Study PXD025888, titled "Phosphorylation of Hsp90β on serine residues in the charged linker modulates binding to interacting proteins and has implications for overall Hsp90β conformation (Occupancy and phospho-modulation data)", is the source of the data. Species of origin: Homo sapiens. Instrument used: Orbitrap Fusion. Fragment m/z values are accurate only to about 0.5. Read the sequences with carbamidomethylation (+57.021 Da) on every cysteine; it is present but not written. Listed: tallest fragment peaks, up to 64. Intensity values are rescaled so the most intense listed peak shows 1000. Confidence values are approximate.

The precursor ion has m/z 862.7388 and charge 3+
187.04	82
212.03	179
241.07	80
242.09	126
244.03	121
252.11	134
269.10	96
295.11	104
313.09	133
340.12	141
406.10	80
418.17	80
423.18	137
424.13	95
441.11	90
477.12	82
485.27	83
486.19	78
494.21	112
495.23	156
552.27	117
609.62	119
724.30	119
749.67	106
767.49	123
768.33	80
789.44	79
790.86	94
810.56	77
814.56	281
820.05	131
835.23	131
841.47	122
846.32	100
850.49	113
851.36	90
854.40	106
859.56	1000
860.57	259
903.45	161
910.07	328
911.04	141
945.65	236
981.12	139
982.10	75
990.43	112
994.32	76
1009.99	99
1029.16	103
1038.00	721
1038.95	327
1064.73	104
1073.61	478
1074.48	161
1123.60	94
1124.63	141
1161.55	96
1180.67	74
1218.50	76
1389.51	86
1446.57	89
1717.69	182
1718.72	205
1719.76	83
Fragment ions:
y2 +PK[Label:13C(6)15N(2)]	252.11
y3 +R[Label:13C(6)15N(4)]	418.17
y8	789.44
y9 +G	846.32
y10 +G	903.45
y11 +S	990.43
y14 +GGG	1161.55
y15 +G	1218.50
y18 +GGG	1389.51
y19 +G	1446.57
y19 2+	724.30
y20 2+ +S	767.49
y22 +PS	1717.69
y22 2+	859.56
y23 2+ +T	910.07
y24 2+ +A	945.65
y25 2+ +A	981.12
y27 2+ +GG	1038.00
y28 2+ +A	1073.61
y29 3+ +T	749.67
y31 3+ +PN	820.05
b4	340.12
b5 +T	441.11
y22-H2O 2+	850.49
y27-H2O 2+	1029.16
b5-H2O	423.18
b6-H2O	494.21
b6-NH3	495.23
b7-NH3	552.27
a11	841.47
y22 M+1	1718.72
Proposed sequence: AGPNTAGGAATPSSGGGGGGGGSGGGAGGER[Label:13C(6)15N(4)]PK[Label:13C(6)15N(2)], 99%
Modifications: a heavy SILAC label on R31 and a heavy SILAC label on K33
Chemical formula: C88[13C]12H162N32[15N]6O42
Explained intensity: 60%
Bonds covered: 19 of 32
From protein: Kinesin-like protein KIF3C (KIF3C, O14782)
Location: 256-288
Species: Homo sapiens
Observed mass: 2585.195 Da